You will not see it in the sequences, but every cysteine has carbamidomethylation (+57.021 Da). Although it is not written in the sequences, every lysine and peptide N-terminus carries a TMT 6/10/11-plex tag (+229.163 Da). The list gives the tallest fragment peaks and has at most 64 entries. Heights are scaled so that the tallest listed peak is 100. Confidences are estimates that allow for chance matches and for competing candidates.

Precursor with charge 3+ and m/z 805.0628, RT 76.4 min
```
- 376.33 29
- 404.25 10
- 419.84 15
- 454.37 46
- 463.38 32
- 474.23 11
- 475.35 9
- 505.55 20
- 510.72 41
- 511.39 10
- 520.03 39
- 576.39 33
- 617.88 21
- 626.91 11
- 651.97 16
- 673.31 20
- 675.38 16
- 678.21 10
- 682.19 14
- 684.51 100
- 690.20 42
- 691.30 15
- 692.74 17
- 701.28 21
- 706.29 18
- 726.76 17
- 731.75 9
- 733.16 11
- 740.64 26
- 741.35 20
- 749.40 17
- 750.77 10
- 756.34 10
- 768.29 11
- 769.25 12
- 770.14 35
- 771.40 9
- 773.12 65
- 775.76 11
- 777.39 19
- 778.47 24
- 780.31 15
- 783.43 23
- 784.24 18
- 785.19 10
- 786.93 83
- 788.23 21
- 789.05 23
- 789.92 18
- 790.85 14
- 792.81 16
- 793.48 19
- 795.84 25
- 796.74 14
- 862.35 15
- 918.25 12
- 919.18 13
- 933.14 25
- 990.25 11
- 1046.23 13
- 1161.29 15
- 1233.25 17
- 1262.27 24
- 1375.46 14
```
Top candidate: EDVQHSIITDLQN(deam)GNDQTR [probable]
Mods: deamidation on N13
Formula: C96[13C]4H162N29[15N]O39
Monoisotopic mass: 2412.1720 Da
Backbone bonds with an ion: 11 of 18
Protein: DNA polymerase delta catalytic subunit (POLD1, P28340)
Position in protein: 487-505
Observed mass: 2412.167 Da
Residues the ladder does not order: E1-D2, V3-Q4, Q12-N13, G14-D16, Q17-R19
Peaks accounted for:
```
- 376.33 29 "?"
- 404.25 10 "y3"
- 419.84 15 "b5^2+"
- 454.37 46 "?"
- 463.38 32 "b6^2+"
- 474.23 11 "b2"
- 475.35 9 "?"
- 505.55 20 "?"
- 510.72 41 "?"
- 511.39 10 "?"
- 520.03 39 "b7^2+"
- 576.39 33 "b8^2+"
- 617.88 21 "b9-H2O^2+"
- 626.91 11 "b9^2+"
- 651.97 16 "?"
- 673.31 20 "?"
- 675.38 16 "b10-H2O^2+"
- 678.21 10 "?"
- 682.19 14 "?"
- 684.51 100 "b10^2+"
- 690.20 42 "y6"
- 691.30 15 "y6 isotope"
- 692.74 17 "?"
- 701.28 21 "b4"
- 706.29 18 "?"
- 726.76 17 "?"
- 731.75 9 "b11-H2O^2+"
- 733.16 11 "?"
- 740.64 26 "b11^2+"
- 741.35 20 "?"
- 749.40 17 "?"
- 750.77 10 "?"
- 756.34 10 "?"
- 768.29 11 "?"
- 769.25 12 "?"
- 770.14 35 "?"
- 771.40 9 "?"
- 773.12 65 "?"
- 775.76 11 "?"
- 777.39 19 "?"
- 778.47 24 "?"
- 780.31 15 "?"
- 783.43 23 "?"
- 784.24 18 "?"
- 785.19 10 "?"
- 786.93 83 "?"
- 788.23 21 "y14^2+ or y7-NH3"
- 789.05 23 "?"
- 789.92 18 "?"
- 790.85 14 "?"
- 792.81 16 "?"
- 793.48 19 "?"
- 795.84 25 "b12-H2O^2+"
- 796.74 14 "?"
- 862.35 15 "b13^2+"
- 918.25 12 "?"
- 919.18 13 "?"
- 933.14 25 "y8"
- 990.25 11 "?"
- 1046.23 13 "y9"
- 1161.29 15 "y10"
- 1233.25 17 "?"
- 1262.27 24 "y11"
- 1375.46 14 "y12"
```

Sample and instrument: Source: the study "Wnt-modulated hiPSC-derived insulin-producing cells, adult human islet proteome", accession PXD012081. Taxonomy: Homo sapiens. Conditions of this sample: run type: fraction series; material: hiPSC-derived pancreatic endocrine cells and adult pancreatic islets (mixed in TMT pool); extract: basic pH reversed-phase peptide fraction. The digest was prepared with trypsin. Instrument: Orbitrap Fusion, CID. MS2 resolution: low (0.5 m/z tolerance).